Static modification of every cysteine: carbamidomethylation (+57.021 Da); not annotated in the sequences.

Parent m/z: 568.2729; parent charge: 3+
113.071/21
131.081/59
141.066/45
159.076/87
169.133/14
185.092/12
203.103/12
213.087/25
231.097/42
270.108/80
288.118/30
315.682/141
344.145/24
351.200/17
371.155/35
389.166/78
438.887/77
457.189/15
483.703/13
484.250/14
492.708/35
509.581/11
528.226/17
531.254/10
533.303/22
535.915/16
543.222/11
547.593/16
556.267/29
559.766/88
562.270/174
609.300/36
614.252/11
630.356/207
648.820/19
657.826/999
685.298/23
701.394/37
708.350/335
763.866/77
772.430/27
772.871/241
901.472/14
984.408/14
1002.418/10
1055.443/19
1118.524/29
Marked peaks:
y6: 533.303
y7: 630.356
y7(2+): 315.682
y8: 701.394
y8(2+): 351.200
y9: 772.430
y10: 901.472
y11(2+): 531.254
y12: 1118.524
y12(2+): 559.766
y13(2+): 609.300
y14(2+): 657.826
y15(2+): 708.350
y16(2+): 772.871
b2: 159.076
b3: 288.118
b4: 389.166
b10: 1002.418
y14-H2O(2+): 648.820
y16-H2O(2+): 763.866
b2-H2O: 141.066
b3-H2O: 270.108
b4-H2O: 371.155
b10-H2O: 984.408
b11-H2O: 1055.443
a2: 131.081
precursor-H2O(3+): 562.270
int. TE-CO: 203.103
int. TE-H2O: 213.087
int. TE: 231.097
int. PGGGSK: 484.250
int. PVGCE: 543.222
Peptide matches:
1) GTETPVGCEAAPGGGSKK | 0.99
Mods: only the fixed ones
Elemental formula: C69H115N21O27S
Calculated monoisotopic mass: 1701.7992 Da
Mass error: -1.4 ppm
Matched intensity: 90%

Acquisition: Sample details: run type: standard. How were the ions fragmented? By HCD. Origin: chemical peptide synthesis.